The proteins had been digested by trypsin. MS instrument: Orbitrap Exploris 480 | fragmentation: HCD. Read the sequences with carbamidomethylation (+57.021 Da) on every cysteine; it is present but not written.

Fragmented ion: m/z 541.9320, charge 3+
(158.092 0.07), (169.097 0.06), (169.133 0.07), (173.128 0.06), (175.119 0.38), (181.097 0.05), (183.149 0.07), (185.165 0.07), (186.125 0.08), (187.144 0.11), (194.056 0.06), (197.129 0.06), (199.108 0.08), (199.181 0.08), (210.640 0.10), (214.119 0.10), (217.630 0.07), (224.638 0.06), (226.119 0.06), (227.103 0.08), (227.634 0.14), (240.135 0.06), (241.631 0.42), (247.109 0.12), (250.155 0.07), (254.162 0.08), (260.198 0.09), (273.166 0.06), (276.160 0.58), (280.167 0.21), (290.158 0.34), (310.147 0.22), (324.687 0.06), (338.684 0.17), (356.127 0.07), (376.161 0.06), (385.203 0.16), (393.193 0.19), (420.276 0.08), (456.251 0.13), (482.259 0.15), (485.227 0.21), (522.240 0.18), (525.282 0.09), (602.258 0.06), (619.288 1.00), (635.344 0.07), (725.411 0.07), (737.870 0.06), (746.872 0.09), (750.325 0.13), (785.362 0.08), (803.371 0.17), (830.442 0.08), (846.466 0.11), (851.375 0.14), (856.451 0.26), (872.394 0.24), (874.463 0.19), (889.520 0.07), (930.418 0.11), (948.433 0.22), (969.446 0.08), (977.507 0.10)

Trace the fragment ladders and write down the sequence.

Converting the precursor at m/z 541.9320 (3+) to neutral mass gives 1622.774 Da.

y series, C-terminal end first, starting from the mass of water plus a proton (19.018):
y1 175.119: +156.101 = R
y3 393.193: +218.074 = a gap consistent with A + M(+15.99), or M + S
y4 522.240: +129.047 = E
y5 619.288: +97.048 = P
y6 750.325: +131.037 = M
y7 851.375: +101.050 = T
y8 948.433: +97.058 = P
From the final y ion to the full peptide (MH+): 675.35 = a gap, left open

b fragments, read from the N-terminus, starting with one proton (1.007):
b(n) 385.203: +384.196 = a gap, left open
b(n) 482.259: +97.056 = P
b(n) 874.463: +392.204 = a gap, left open

Across the two ladders, b 482.259 to the complement of y 948.433: 194.10 = a gap consistent with G + H, or P + P

Partial sequence: [384.196 Da]P[194.10 Da]PTMPE[218.074 Da]R.

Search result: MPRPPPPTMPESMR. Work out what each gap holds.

MPR weighs 384.194, for the gap of 384.196.
PP weighs 194.106, for the gap of 194.10.
SM weighs 218.073, for the gap of 218.074.
Total: 1622.773 Da calculated, 1622.774 Da from the precursor.

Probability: 99%
Labelled peaks:
| m/z | ion |
|---|---|
| 158.092 | y_1-17 |
| 175.119 | y_1 |
| 181.097 | PT-18 internal |
| 199.108 | PT internal |
| 227.103 | PE internal |
| 241.631 | b_4^2 |
| 254.162 | PR internal |
| 290.158 | b_5^2 |
| 310.147 | y_5^2 |
| 338.684 | b_6^2 |
| 376.161 | y_3-17 |
| 385.203 | b_3 |
| 393.193 | y_3 |
| 482.259 | b_4 |
| 522.240 | y_4 |
| 602.258 | y_5-17 |
| 619.288 | y_5 |
| 737.870 | y_13-18^2 |
| 746.872 | y_13^2 |
| 750.325 | y_6 |
| 846.466 | a_8 |
| 851.375 | y_7 |
| 856.451 | b_8-18 |
| 874.463 | b_8 |
| 930.418 | y_8-18 |
| 948.433 | y_8 |